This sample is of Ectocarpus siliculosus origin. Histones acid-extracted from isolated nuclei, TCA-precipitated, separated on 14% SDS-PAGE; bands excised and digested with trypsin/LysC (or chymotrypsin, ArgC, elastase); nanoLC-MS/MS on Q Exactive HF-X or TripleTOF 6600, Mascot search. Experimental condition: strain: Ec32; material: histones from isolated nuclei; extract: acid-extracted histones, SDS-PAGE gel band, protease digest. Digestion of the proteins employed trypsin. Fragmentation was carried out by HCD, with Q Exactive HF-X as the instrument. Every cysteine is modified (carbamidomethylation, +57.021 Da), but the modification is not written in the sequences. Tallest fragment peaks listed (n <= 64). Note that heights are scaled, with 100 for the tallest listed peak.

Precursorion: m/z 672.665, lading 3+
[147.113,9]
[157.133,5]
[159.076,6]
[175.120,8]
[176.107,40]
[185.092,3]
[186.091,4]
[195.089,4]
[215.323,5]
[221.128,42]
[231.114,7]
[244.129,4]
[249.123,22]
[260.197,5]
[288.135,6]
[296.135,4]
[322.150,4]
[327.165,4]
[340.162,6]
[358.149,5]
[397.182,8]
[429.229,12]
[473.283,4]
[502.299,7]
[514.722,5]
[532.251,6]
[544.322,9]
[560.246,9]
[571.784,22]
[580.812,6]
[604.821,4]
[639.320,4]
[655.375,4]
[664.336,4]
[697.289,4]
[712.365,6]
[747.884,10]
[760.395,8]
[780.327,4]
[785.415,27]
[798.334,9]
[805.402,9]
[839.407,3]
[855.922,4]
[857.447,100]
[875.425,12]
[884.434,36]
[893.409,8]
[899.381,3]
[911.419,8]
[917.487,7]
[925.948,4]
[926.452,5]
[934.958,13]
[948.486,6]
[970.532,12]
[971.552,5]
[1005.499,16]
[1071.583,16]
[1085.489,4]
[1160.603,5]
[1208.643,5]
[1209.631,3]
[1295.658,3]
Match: FTGTDAGASHTIPSEAGQIR
ID confidence: 99%
PTMs: none
Calculated mass: 2014.9708 Da
Explained intensity: 59%
Cleavages seen: 15 of 19
Source protein: Translation initiation factor 5A C-terminal domain-containing protein (Esi_0000_0612, D8LBS0)
Taxon: Ectocarpus siliculosus
Order taken from the database: G7-A8, S14-E15, G17-I19
Peak identities:
[147.113,9] [unknown]
[157.133,5] [unknown]
[159.076,6] [int. TG]
[175.120,8] [y1]
[176.107,40] [unknown]
[185.092,3] [int. PS]
[186.091,4] [unknown]
[195.089,4] [unknown]
[215.323,5] [unknown]
[221.128,42] [a2]
[231.114,7] [b2-H2O]
[244.129,4] [unknown]
[249.123,22] [b2]
[260.197,5] [unknown]
[288.135,6] [b3-H2O]
[296.135,4] [int. ASH]
[322.150,4] [unknown]
[327.165,4] [unknown]
[340.162,6] [unknown]
[358.149,5] [unknown]
[397.182,8] [int. ASHT]
[429.229,12] [y8(2+)]
[473.283,4] [y4]
[502.299,7] [unknown]
[514.722,5] [b11-H2O(2+)]
[532.251,6] [unknown]
[544.322,9] [y5]
[560.246,9] [unknown]
[571.784,22] [unknown]
[580.812,6] [unknown]
[604.821,4] [y11(2+)]
[639.320,4] [unknown]
[655.375,4] [unknown]
[664.336,4] [unknown]
[697.289,4] [unknown]
[712.365,6] [y14(2+)]
[747.884,10] [y15(2+)]
[760.395,8] [y7]
[780.327,4] [unknown]
[785.415,27] [unknown]
[798.334,9] [unknown]
[805.402,9] [y16(2+)]
[839.407,3] [unknown]
[855.922,4] [y17(2+)]
[857.447,100] [y8]
[875.425,12] [y18-H2O(2+)]
[884.434,36] [y18(2+)]
[893.409,8] [unknown]
[899.381,3] [unknown]
[911.419,8] [unknown]
[917.487,7] [unknown]
[925.948,4] [y19-H2O(2+)]
[926.452,5] [y19-NH3(2+)]
[934.958,13] [y19(2+)]
[948.486,6] [unknown]
[970.532,12] [y9]
[971.552,5] [unknown]
[1005.499,16] [unknown]
[1071.583,16] [y10]
[1085.489,4] [unknown]
[1160.603,5] [unknown]
[1208.643,5] [y11]
[1209.631,3] [unknown]
[1295.658,3] [y12]